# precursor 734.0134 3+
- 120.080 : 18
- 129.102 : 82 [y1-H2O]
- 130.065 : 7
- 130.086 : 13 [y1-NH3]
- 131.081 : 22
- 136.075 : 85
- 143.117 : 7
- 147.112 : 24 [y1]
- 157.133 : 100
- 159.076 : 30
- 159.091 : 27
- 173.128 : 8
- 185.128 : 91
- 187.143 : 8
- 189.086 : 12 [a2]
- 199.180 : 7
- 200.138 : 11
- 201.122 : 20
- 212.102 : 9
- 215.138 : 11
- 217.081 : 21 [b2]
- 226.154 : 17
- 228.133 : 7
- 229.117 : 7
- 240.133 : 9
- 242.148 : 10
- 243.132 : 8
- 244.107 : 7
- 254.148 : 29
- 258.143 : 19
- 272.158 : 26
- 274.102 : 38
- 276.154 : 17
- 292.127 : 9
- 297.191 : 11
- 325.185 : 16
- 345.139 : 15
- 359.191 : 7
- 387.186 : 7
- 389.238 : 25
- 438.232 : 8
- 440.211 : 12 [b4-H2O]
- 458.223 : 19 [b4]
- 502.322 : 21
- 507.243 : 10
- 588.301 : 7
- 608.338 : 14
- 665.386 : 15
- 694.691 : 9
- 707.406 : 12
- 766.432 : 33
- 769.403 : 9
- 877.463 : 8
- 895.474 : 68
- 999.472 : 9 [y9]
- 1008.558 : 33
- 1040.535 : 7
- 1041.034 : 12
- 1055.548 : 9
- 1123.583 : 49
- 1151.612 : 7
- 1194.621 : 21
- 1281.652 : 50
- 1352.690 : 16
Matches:
1. SELQASLEEAE[+14.0157]ASLEHEEGK, probability 0.10
2. SELQASLE[+14.0157]EAEASLEHEEGK, probability 0.10
3. SELQASLEE[+14.0157]AEASLEHEEGK, probability 0.10
4. none of these, probability 0.70
Localization is not certain.
Precursor neutral mass: 2199.018 Da

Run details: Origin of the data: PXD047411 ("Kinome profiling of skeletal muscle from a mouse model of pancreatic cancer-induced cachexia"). Organism of origin: Mus musculus. The protease used was trypsin. Instrument and fragmentation method: Q Exactive HF, HCD.